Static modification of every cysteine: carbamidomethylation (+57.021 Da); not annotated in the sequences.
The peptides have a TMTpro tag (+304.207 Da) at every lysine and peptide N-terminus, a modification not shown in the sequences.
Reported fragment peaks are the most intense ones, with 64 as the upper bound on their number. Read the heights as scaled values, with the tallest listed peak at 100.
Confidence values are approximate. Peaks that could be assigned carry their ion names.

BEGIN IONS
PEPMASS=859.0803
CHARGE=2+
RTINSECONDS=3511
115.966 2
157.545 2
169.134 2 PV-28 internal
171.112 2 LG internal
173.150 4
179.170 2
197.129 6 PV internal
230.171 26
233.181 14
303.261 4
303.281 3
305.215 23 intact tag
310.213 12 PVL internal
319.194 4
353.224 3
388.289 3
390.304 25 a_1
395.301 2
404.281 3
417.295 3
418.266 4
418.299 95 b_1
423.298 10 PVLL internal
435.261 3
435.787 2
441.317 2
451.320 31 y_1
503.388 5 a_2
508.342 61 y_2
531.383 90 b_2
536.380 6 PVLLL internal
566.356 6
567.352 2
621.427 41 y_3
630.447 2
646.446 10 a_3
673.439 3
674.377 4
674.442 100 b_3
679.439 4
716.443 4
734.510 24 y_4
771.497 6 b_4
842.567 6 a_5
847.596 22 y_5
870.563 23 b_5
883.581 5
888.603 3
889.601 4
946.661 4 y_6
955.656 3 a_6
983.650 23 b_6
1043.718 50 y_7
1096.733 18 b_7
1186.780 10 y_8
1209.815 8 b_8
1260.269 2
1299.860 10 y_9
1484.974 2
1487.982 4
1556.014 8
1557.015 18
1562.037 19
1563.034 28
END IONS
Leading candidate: LLE[Methyl]PVLLLGK
Probability correct: 90%
Theoretical neutral mass: 1716.1410 Da
Error: +2.9 ppm
Intensity explained: 78%
Neutral mass: 1716.146 Da
Order taken from the database: none

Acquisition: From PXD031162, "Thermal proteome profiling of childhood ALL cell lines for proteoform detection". Derived from Homo sapiens. Digestion: trypsin. Mass spectrometer: Q Exactive HF. Fragmentation method: HCD.